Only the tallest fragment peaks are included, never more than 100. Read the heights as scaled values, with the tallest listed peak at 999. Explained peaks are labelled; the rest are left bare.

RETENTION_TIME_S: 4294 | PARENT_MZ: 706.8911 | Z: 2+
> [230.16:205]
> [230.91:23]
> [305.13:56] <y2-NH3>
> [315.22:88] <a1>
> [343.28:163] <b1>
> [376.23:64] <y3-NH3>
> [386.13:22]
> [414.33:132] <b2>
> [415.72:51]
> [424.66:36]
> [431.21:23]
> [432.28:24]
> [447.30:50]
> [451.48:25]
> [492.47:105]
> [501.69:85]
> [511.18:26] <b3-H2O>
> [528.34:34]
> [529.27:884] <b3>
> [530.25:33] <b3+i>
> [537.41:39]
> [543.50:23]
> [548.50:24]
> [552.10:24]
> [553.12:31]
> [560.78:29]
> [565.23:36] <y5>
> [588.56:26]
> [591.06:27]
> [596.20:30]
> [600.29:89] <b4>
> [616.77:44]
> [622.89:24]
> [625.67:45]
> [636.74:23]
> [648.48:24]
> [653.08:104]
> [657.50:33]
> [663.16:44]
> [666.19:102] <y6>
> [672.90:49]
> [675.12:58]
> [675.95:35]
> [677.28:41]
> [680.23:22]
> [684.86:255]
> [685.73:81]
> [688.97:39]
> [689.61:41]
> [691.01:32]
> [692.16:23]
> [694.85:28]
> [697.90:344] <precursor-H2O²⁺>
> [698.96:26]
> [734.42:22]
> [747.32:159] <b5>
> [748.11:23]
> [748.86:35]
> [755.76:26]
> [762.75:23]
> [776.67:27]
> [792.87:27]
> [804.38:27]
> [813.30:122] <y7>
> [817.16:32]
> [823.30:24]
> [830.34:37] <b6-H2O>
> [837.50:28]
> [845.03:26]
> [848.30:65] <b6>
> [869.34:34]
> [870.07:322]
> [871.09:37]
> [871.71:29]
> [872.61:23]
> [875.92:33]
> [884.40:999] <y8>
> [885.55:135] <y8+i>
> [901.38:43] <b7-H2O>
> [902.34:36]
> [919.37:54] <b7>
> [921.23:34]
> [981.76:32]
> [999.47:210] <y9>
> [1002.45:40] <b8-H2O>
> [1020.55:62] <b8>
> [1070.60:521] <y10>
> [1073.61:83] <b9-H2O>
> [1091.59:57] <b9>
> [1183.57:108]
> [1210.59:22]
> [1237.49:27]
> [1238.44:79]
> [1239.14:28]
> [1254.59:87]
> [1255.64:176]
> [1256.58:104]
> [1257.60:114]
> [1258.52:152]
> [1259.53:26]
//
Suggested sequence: [TMT6plex]-IADAFTATAFR
Confidence in the match: 0.99
Modifications: a TMT 6/10/11-plex tag on the N-terminus
Intensity explained: 55%
Cleavages seen: 9 of 10
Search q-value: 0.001
Measured neutral mass: 1411.768 Da
Specificity: one end was not made by the enzyme
Order taken from the database: F10-R11

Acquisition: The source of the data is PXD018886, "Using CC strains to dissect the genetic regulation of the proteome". Species of origin: Mus musculus. Sample conditions: material: liver; strain: Collaborative Cross inbred strains (mixed); mixed: 10 Collaborative Cross mice of both sexes plus pooled reference channel. The proteins underwent trypsin digestion. The instrument was Orbitrap Fusion Lumos, and the fragmentation method was CID. Low-resolution MS/MS; allow 0.5 m/z on fragment masses.